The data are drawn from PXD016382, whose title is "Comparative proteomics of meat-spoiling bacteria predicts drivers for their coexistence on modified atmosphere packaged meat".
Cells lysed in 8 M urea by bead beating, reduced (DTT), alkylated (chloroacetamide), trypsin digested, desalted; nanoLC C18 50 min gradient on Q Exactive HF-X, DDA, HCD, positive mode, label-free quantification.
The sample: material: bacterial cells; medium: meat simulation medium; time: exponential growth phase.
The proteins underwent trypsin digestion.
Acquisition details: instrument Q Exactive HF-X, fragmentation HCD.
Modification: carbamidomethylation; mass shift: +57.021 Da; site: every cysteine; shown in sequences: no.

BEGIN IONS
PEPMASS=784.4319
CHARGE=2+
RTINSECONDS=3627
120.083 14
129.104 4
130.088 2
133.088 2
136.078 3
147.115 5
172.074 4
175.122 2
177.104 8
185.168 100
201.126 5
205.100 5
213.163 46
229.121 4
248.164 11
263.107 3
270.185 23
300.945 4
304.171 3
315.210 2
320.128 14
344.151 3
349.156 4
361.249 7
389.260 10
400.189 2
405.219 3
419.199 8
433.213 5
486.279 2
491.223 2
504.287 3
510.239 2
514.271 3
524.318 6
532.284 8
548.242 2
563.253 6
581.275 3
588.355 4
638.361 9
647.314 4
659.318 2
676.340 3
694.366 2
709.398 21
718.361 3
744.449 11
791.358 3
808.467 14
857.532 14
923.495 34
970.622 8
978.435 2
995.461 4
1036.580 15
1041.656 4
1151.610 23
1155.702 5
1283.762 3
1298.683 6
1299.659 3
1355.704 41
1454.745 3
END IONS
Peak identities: 147.115 (y1) | 248.164 (y2) | 361.249 (y3) | 524.318 (y4) | 638.361 (y5) | 709.398 (y6) | 808.467 (y7) | 923.495 (y8) | 1036.580 (y9) | 1151.610 (y10) | 1298.683 (y11) | 1355.704 (y12) | 213.163 (b2) | 270.185 (b3) | 532.284 (b5) | 129.104 (y1-H2O) | 130.088 (y1-NH3) | 514.271 (b5-H2O) | 185.168 (a2) | 504.287 (a5) | 177.104 (int. GF-CO) | 201.126 (int. DI-CO) | 205.100 (int. GF) | 229.121 (int. DI) | 263.107 (int. FD) | 304.171 (int. VGF) | 320.128 (int. GFD) | 344.151 (int. DID) | 349.156 (int. ANY) | 400.189 (int. DVAN) | 419.199 (int. VGFD) | 433.213 (int. GFDI) | 491.223 (int. FDID) | 120.083 (Imm-F) | 136.078 (Imm-Y)
Candidate peptides:
  IVGFDIDVANYITK	0.99
Modified residues: none
Formula: C73H114N16O22
Mass error: +12.7 ppm
Matched intensity: 79%
Backbone bonds with an ion: 12 of 13
Neutral mass: 1566.849 Da
Residues whose order the peaks leave open: I1-V2
Likely also present: GNLGANAILGVSIAAAR (2+, m/z 784.46): 172.074 (b2) | 175.122 (y1) | 588.355 (y6) | 744.449 (y8) | 857.532 (y9) | 970.622 (y10) | 1041.656 (y11) | 1155.702 (y12) | 1283.762 (y14)